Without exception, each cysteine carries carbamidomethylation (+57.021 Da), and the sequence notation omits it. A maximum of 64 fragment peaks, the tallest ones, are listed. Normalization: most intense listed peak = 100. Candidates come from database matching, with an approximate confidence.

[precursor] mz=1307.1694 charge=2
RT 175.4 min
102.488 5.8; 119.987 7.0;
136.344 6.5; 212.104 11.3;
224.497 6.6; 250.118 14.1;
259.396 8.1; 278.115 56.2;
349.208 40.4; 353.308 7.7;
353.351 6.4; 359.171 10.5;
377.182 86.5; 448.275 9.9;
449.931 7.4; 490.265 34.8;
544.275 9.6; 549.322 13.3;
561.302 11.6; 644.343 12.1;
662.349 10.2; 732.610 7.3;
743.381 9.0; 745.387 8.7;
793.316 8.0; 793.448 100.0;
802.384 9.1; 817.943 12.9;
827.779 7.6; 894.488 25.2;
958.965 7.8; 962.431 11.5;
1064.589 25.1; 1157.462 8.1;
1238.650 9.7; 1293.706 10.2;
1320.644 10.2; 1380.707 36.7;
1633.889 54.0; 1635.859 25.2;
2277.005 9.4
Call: NYVLATTGCPGVSTQGLTPFTVTTK
Probability correct: 99%
Calculated mass: 2612.3156 Da
Precursor error: +3.3 ppm
Explained intensity: 72%
Measured neutral mass: 2612.324 Da
Explained peaks:
349.208,y3 +TTK
448.275,y4 +V
549.322,y5 +T
793.448,y7 +PF
894.488,y8 +T
1064.589,y10 +GL
1293.706,y12 +TQ
1633.889,y16
278.115,b2 +NY
377.182,b3 +V
490.265,b4 +L
561.302,b5 +A
662.349,b6 +T
1320.644,b13
359.171,b3-H2O
544.275,b5-NH3
644.343,b6-H2O
745.387,b7-H2O
962.431,b9-H2O
250.118,a2

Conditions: The sample was sourced from Homo sapiens. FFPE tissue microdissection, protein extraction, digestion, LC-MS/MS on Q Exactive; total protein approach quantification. Sample conditions: material: colorectal tissue, microdissected cells (FFPE); clinical group: normal mucosa. Peptide fragmentation: HCD.